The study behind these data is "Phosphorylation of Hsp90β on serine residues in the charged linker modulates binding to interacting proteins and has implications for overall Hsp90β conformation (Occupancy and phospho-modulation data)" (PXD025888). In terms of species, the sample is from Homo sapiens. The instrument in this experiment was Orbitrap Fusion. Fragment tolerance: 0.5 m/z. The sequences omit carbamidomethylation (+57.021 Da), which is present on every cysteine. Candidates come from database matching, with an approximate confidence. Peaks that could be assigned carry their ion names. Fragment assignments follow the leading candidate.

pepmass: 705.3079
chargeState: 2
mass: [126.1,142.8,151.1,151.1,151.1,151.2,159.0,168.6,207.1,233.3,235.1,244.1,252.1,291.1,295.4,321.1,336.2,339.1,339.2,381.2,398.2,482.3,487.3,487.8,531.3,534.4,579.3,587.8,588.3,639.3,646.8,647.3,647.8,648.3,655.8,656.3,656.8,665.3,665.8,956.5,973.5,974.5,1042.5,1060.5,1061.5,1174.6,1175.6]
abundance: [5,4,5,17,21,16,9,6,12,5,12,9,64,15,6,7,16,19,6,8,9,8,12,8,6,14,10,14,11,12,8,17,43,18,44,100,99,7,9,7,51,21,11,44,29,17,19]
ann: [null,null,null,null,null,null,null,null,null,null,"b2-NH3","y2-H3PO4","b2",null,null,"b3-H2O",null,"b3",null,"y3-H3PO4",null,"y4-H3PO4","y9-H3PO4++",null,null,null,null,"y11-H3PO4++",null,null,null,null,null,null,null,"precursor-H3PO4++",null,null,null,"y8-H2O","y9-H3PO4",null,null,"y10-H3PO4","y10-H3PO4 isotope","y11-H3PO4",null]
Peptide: HNSPSGHLTHS[+79.9663]R
How sure: 90%
Lower-ranked matches: HNSPSGHLT[+79.9663]HSR, 5%
Same sequence; the site is what is uncertain.
Mods: phosphorylation on S11 | Chemical formula: C54H85N22O21P | Calculated monoisotopic mass: 1408.5997 Da | Precursor error: +1.1 ppm | Backbone bonds with an ion: 2 of 11 | Species: Homo sapiens | Neutral mass: 1408.601 Da | Order not shown by the fragments: H1-N2, P4-R12